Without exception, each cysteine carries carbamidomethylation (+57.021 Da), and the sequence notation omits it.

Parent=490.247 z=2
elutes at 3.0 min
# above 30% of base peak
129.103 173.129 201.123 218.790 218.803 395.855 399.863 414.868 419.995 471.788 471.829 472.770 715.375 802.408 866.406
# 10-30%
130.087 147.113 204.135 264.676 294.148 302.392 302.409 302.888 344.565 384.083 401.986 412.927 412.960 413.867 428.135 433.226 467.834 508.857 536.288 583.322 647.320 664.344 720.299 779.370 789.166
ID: ISDQK(+114.04)M(+15.99)K (99%)
Elemental formula: C39H70N12O15S | Theoretical neutral mass: 978.4804 Da | Bonds covered: 6 of 6 | From protein: Intermembrane lipid transfer protein VPS13C (VPS13C, Q709C8) | Protein's organism: Homo sapiens | Observed mass: 978.479 Da | Stretches of unproven order: none
Fragment ions: 129.103 is y1-H2O, 130.087 is y1-NH3, 147.113 is y1, 173.129 is a2, 201.123 is b2, 294.148 is y2, 536.288 is y3, 647.320 is y4-NH3, 664.344 is y4, 715.375 is y5-CH4SO, 779.370 is y5, 802.408 is y6-CH4SO, 866.406 is y6

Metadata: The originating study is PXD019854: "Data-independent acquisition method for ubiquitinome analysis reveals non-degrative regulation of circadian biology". The origin of the sample is Homo sapiens. Sample details: strain: U2OS; material: cells; treatment: MG132 (proteasome inhibitor); dose: 10 µM; time: 4 h; medium: DMEM with 10% fetal bovine serum; extract: diGly (K-ε-GG) antibody enrichment; fraction: pool P1. The proteins underwent trypsin digestion. The spectra come from Q Exactive, and fragmentation was by HCD.